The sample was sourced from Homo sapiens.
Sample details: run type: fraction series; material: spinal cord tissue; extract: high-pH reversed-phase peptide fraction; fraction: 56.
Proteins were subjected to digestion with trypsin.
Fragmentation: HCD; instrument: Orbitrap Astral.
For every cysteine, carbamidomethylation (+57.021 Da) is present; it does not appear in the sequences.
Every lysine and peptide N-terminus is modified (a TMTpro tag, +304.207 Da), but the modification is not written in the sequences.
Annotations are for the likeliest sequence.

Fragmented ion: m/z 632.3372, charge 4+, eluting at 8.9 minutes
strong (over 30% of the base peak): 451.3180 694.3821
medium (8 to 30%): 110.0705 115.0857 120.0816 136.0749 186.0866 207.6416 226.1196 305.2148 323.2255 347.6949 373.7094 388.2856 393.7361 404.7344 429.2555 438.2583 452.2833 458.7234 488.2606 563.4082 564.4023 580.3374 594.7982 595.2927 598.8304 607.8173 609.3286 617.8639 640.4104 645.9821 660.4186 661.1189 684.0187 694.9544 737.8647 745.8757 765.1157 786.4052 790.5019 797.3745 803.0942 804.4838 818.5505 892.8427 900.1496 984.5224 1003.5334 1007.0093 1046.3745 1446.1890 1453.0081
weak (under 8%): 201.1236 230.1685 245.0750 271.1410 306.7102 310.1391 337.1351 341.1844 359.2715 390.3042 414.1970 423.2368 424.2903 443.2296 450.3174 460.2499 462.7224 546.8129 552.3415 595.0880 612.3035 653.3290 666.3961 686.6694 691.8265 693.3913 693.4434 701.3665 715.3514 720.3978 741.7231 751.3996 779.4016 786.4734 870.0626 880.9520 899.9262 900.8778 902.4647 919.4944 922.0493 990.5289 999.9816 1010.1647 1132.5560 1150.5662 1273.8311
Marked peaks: 451.3180 (y1), 694.3821 (b3), 580.3374 (b2), 564.4023 (y2), 404.7344 (y4++), 452.2833 (b1), 305.2148 (tag ion), 120.0816 (F immonium), 552.3415 (a2), 919.4944 (b5), 424.2903 (a1), 693.4434 (y3), 271.1410 (internal-GVN), 1132.5560 (b7-NH3), 902.4647 (b5-NH3), 460.2499 (y5-H2O++), 414.1970 (internal-NAVE)
Call: FQNPQTEGVNAVEDEIK
Est. probability: 99%
Not ruled out: none
Modified residues: only the fixed ones
Chemical formula: C98[13C]14H178N24[15N]4O37
Calculated monoisotopic mass: 2525.3259 Da
Precursor error: -2.4 ppm
Bond coverage: 8 of 16
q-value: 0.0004
From protein: AP2-associated protein kinase 1 (AAK1, Q2M2I8)
Protein positions: 202-218
Protein's organism: Homo sapiens
Observed mass: 2525.320 Da
Order not fixed by the main ion series: P4-Q5, T6-E13